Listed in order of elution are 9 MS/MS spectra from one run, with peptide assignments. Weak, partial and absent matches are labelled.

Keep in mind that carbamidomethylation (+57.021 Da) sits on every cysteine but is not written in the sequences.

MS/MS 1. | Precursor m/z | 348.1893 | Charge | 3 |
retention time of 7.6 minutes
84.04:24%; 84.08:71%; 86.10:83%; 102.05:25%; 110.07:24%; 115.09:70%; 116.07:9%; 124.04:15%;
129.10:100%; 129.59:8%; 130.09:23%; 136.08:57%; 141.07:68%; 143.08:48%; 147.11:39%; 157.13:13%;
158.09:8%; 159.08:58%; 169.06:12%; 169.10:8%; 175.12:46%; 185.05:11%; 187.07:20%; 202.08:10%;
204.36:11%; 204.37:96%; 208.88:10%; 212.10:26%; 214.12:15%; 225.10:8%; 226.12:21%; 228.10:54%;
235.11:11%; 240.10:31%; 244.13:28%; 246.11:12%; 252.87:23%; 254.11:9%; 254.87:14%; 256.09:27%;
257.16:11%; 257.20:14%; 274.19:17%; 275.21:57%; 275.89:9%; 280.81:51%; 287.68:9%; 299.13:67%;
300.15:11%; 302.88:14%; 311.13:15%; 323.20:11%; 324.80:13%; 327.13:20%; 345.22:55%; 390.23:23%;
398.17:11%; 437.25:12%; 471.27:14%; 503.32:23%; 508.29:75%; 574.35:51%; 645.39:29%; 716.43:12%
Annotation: y1 +K 147.11 | y2 +K 275.21 | y3 +D 390.23 | y4 +L 503.32 | y5 +A 574.35 | y5 2+ 287.68 | y6 +A 645.39 | y6 2+ 323.20 | y7 +A 716.43 | b2 +SN[-17.0265] 185.05 | b3 +A 256.09 | b4 +A 327.13 | b5 +A 398.17 | y1-H2O 129.10 | y1-NH3 130.09 | y2-H2O 257.20 | y2-NH3 2+ 129.59 | a3 228.10 | a4 299.13 | int(AAA) 214.12 | int(N[-17.0265]AA) 240.10 | int(ALD) 300.15 | int(N[-17.0265]AAA) 311.13 | imm K-NH3 84.08 | imm L/I 86.10
Candidates, best first:
1) SN[-17.0265]AAAAALDKK (more likely than not, 65%)

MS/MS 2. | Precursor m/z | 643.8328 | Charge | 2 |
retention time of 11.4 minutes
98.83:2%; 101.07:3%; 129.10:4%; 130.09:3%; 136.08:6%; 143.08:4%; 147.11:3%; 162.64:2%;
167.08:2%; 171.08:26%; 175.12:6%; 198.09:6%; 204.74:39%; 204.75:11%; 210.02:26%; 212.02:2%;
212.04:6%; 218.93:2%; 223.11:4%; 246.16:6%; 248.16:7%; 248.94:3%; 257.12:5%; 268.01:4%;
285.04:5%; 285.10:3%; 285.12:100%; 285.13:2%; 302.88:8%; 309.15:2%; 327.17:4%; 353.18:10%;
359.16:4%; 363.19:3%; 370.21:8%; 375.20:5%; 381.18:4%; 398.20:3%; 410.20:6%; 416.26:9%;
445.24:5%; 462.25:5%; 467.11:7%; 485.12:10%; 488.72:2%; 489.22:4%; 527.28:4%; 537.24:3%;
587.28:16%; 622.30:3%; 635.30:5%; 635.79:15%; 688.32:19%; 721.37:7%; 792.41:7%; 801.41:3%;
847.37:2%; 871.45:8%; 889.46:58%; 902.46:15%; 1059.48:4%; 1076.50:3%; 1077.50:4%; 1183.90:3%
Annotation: y1 +K 147.11 | y2 +T 248.16 | y3 +D 363.19 | y4 +V 462.25 | y7 +GTT 721.37 | y8 +A 792.41 | y9 +P 889.46 | y9 2+ 445.24 | b2 +[+26.0157]-SG 171.08 | b3 +N 285.12 | b4 +I 398.20 | y1-H2O 129.10 | y1-NH3 130.09 | y9-H2O 871.45 | b4-NH3 381.18 | a2 143.08 | a3 257.12 | a4 370.21 | int(PAGT) 327.17 | int(PAGTTV) 527.28
Candidates, best first:
1) [+26.0157]-SGNIPAGTTVDTK (highly likely, 85%)

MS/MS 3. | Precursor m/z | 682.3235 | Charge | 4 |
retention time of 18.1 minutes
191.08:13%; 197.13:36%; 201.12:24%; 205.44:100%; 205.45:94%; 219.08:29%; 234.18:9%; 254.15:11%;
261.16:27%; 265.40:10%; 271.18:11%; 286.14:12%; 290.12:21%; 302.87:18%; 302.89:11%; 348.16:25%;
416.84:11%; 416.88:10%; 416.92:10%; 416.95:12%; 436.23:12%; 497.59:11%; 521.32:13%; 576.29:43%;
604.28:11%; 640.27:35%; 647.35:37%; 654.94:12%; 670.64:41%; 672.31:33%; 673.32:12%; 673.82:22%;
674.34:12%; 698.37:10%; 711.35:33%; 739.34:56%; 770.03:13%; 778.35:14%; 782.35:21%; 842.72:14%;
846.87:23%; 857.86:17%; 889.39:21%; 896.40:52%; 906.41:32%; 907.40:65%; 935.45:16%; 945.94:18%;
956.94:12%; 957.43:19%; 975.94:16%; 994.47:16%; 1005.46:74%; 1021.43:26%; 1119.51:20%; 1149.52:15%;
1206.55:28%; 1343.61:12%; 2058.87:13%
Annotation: nothing assigned
Candidates, best first: no confident match

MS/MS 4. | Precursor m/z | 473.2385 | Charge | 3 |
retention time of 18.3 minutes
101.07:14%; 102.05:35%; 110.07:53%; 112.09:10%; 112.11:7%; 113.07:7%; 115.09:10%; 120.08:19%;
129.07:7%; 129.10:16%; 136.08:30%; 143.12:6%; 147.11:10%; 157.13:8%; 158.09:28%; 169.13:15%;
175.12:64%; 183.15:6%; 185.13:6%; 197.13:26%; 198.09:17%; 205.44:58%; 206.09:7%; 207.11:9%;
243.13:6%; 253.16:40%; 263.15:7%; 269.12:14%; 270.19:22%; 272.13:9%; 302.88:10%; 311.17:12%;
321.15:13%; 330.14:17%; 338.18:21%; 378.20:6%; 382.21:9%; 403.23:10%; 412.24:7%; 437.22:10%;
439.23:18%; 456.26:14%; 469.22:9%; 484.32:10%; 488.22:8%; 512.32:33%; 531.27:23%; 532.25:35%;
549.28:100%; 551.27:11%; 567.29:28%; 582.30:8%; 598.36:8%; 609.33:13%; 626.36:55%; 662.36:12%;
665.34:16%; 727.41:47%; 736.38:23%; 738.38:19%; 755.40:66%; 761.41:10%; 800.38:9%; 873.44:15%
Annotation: y1 +R 175.12 | y2 +Y 338.18 | y3 +M 469.22 | y4 +I 582.30 | y6 +AM[+15.9949] 800.38 | b2 +[+26.0157]-LG 197.13 | b3 +N 311.17 | b4 +A 382.21 | y1-NH3 158.09 | y2-NH3 321.15 | y5-CH4SO 665.34 | y6-CH4SO 736.38 | y7-CH4SO 873.44 | a1 112.11 | a2 169.13 | imm H 110.07 | imm R-NH3 112.09 | imm Y 136.08
Candidates, best first:
1) [+26.0157]-LGNAVHAM[+15.9949]IMYR (highly likely, 90%)

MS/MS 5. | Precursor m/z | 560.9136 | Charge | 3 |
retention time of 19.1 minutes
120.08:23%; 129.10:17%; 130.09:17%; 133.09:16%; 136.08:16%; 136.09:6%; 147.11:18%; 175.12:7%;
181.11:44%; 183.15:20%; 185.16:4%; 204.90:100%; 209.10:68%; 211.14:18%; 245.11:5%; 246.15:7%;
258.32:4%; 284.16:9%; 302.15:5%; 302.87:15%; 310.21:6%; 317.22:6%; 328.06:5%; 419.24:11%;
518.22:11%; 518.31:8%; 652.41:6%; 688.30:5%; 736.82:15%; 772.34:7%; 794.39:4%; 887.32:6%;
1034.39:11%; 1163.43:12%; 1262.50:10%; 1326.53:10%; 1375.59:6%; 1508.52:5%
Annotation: y1 +K 147.11 | y7 887.32 | y8 +F 1034.39 | y9 +E 1163.43 | y10 +V 1262.50 | y11 +L 1375.59 | y11 2+ 688.30 | y12 2+ +P 736.82 | y13 2+ +A 772.34 | b2 +HA 209.10 | b4 +PL 419.24 | b5 +V 518.31 | y1-H2O 129.10 | y1-NH3 130.09 | y2-NH3 245.11 | a2 181.11 | int(PL-CO) 183.15 | int(PL) 211.14 | int(PLV) 310.21 | imm F 120.08
Candidates, best first:
1) HAPLVEFEEEESDK with a sodium ion in place of a proton (+21.982 Da); the site is not settled (highly likely, 90%)

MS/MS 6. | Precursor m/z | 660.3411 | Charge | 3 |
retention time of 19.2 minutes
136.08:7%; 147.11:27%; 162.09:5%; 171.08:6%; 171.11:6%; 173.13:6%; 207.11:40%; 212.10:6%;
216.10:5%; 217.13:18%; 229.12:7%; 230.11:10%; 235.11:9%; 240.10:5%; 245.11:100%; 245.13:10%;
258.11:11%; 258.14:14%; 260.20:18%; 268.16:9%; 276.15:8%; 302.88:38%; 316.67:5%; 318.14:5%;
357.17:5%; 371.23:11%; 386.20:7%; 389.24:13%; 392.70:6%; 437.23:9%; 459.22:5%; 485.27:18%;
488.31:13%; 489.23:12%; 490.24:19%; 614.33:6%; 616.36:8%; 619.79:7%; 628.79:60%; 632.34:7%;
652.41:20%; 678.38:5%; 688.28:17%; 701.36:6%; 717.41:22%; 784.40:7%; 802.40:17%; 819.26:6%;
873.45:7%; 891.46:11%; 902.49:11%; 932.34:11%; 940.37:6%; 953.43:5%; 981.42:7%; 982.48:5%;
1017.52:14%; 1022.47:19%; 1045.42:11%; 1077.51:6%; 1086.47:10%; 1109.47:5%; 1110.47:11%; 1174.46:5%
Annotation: y1 +K 147.11 | y2 +I 260.20 | y3 +E 389.24 | y4 +V 488.31 | y5 +Q 616.36 | y6 +T 717.41 | y8 +GQ 902.49 | y9 +D 1017.52 | b1 +[+42.0106]-K 171.11 | b2 +S 258.14 | b3 +Q 386.20 | b4 +V 485.27 | b5 +F 632.34 | b5 2+ 316.67 | b8 +STA 891.46 | b10 +AD 1077.51 | y3-H2O 371.23 | b5-H2O 614.33 | b6-H2O 701.36 | b7-H2O 802.40 | b8-H2O 873.45 | b8-H2O 2+ 437.23 | int(AAD) 258.11 | int(QVE) 357.17
Candidates, best first:
1) [+42.0106]-KSQVFSTAADGQTQVEIK (highly likely, 90%)

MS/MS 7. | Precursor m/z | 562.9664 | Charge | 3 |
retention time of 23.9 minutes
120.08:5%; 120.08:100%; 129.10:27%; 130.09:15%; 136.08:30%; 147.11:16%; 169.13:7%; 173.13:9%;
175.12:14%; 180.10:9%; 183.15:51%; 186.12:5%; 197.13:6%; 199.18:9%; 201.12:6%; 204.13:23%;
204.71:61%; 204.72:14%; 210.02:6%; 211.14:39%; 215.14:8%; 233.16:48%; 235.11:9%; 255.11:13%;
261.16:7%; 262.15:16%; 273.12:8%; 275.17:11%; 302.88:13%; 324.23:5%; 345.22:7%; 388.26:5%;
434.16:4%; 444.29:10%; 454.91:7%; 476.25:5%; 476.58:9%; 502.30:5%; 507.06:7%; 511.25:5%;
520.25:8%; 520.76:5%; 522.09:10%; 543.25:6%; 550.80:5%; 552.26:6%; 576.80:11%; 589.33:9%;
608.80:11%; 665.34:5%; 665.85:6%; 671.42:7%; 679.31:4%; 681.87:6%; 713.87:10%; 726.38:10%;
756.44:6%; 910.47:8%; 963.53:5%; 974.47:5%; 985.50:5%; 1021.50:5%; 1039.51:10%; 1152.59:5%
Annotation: y1 +K 147.11 | y2 +G 204.13 | y3 +A 275.17 | y4 +L 388.26 | y5 +N 502.30 | y6 +S 589.33 | y7 +H 726.38 | y9 +TM[+15.9949] 974.47 | y10 2+ +Q[+0.9840] 552.26 | y11 2+ +I 608.80 | y12 2+ +L 665.34 | y13 2+ +P 713.87 | y13 3+ 476.25 | b2 +LF 261.16 | y1-H2O 129.10 | y1-NH3 130.09 | y2-H2O 186.12 | y9-CH4SO 910.47 | y10-CH4SO 1039.51 | y10-H2O 2+ 543.25 | y11-CH4SO 1152.59 | y11-CH4SO 2+ 576.80 | y13-CH4SO 2+ 681.87 | a2 233.16 | int(PLI) 324.23 | imm F 120.08 | y13 3+ isotope 476.58 | y12 2+ isotope 665.85
Candidates, best first:
1) LFPLIQ[+0.9840]TM[+15.9949]HSNLAGK (almost certain, 99%)

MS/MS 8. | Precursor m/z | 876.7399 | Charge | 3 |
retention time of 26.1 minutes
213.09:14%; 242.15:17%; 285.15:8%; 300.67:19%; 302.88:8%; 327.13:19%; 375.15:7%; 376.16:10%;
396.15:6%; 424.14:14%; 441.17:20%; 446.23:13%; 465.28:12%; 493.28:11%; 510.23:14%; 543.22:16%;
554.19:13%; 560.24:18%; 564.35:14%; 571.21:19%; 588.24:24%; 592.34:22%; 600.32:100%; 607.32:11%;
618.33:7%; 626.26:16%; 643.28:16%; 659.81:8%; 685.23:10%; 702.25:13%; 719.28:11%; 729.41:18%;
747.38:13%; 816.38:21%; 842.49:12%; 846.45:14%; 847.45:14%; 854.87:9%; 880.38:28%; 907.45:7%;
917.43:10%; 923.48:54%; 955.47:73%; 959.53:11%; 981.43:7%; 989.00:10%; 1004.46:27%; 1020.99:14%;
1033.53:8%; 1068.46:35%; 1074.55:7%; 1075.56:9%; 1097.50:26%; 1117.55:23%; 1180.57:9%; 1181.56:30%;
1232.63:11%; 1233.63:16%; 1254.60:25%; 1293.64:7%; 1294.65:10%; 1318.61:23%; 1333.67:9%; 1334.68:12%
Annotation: y4 510.23 | y8 880.38 | y9 +T 981.43 | y10 +S 1068.46 | y12 +HL 1318.61 | y12 2+ 659.81 | y19 2+ 955.47 | y20 2+ +M 1020.99 | b2 +PD 213.09 | b3 +N 327.13 | b4 +N 441.17 | b5 +F 588.24 | b6 +M 719.28 | y4-CH4SO 446.23 | y8-CH4SO 816.38 | y9-CH4SO 917.43 | y10-CH4SO 1004.46 | y11-CH4SO 1117.55 | y12-CH4SO 1254.60 | y19-CH4SO 2+ 923.48 | y20-CH4SO 2+ 989.00 | b4-NH3 424.14 | b5-NH3 571.21 | b6-NH3 702.25 | a5 560.24 | int(NNF) 376.16 | int(PGAGPL) 493.28
Candidates, best first:
1) PDNNFMPGAGPLVHLSTPSADM[+15.9949]STR (highly likely, 90%)

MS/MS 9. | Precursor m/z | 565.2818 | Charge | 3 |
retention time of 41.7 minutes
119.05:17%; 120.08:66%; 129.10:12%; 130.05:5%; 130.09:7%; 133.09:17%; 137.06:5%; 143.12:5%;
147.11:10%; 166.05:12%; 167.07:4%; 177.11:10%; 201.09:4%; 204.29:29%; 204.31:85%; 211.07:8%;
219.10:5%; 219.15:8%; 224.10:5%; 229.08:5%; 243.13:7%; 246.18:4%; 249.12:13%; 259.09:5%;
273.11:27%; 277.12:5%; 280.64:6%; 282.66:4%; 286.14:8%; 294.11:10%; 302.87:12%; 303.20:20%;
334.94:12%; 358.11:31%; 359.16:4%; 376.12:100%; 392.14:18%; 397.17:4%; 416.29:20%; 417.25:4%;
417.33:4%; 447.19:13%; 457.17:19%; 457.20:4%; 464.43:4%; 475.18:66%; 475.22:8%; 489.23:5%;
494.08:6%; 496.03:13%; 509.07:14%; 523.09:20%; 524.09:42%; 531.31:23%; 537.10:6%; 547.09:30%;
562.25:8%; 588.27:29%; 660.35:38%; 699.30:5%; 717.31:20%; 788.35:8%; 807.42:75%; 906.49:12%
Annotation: y1 +K 147.11 | y2 +V 246.18 | y3 +G 303.20 | y4 +L 416.29 | y5 +D 531.31 | y6 +E 660.35 | y7 +F 807.42 | y8 +V 906.49 | b2 +[+42.0106]-AD 229.08 | b3 +M[+15.9949] 376.12 | b4 +V 475.18 | b5 +I 588.27 | b6 +E 717.31 | b7 +A 788.35 | y1-H2O 129.10 | y1-NH3 130.09 | b2-H2O 211.07 | b3-H2O 358.11 | b4-H2O 457.17 | b6-H2O 699.30 | a2 201.09 | a4 447.19 | int(IE) 243.13 | int(FE-CO) 249.12 | int(FE) 277.12 | int(DLG) 286.14 | int(FED) 392.14 | int(DM[+15.9949]VI) 475.22 | int(M[+15.9949]VIE) 489.23 | imm F 120.08
Candidates, best first:
1) [+42.0106]-ADM[+15.9949]VIEAVFEDLGVK (more likely than not, 80%)

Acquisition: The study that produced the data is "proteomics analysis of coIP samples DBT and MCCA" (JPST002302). Sample source (organism): Mus musculus. Sample conditions: genotype: wild type; treatment: anti-MCCA antibody pull-down. Proteins were proteolysed with trypsin. Acquisition details: instrument Q Exactive, fragmentation HCD.